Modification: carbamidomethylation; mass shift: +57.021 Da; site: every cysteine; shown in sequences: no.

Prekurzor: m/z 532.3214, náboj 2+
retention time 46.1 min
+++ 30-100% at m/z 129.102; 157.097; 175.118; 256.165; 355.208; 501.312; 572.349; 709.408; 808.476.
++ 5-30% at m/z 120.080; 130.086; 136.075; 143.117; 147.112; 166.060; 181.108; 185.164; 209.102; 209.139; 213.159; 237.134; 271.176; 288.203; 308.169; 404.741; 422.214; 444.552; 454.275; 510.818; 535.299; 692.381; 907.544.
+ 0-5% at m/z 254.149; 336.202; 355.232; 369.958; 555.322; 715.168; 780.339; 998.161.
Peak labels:
  175.12 y(1) +R
  288.20 y(2) +I
  501.31 y(5) +GGV
  572.35 y(6) +A
  709.41 y(7) +H
  355.21 y(7)++
  808.48 y(8) +V
  404.74 y(8)++
  907.54 y(9) +V
  454.28 y(9)++
  157.10 b(1) +(+43.01)-I
  256.17 b(2) +V
  355.23 b(3) +V
  271.18 y(2)-NH3
  555.32 y(6)-NH3
  692.38 y(7)-NH3
  129.10 a(1)
  181.11 int HA-CO
  185.16 int VI-CO
  209.10 int HA
  209.14 int VH-CO
  213.16 int VI
  237.13 int VH
  308.17 int VHA
  336.20 int VVH
What it could be:
- (+43.01)-IVVHAGGVIR	confident, 99%
Mods: carbamylation on the N-terminus | Elemental formula: C47H82N16O12 | Calculated monoisotopic mass: 1062.6298 Da | Precursor error: -1.5 ppm | Protein match: Titin (TTN, Q8WZ42) | Species: Homo sapiens | Measured neutral mass: 1062.628 Da

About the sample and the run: Sampled organism(s): Homo sapiens. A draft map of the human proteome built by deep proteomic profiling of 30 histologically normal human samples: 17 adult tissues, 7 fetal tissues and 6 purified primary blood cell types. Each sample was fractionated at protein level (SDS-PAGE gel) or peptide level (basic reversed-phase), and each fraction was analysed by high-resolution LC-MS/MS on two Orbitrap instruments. Recorded for this sample: clinical group: histologically normal; time: adult; material: esophagus; extract: basic reversed-phase peptide fractionation; method: basic reversed-phase fractionation, LTQ Orbitrap Elite; fraction: 17. The proteins underwent trypsin digestion. Fragmentation by HCD.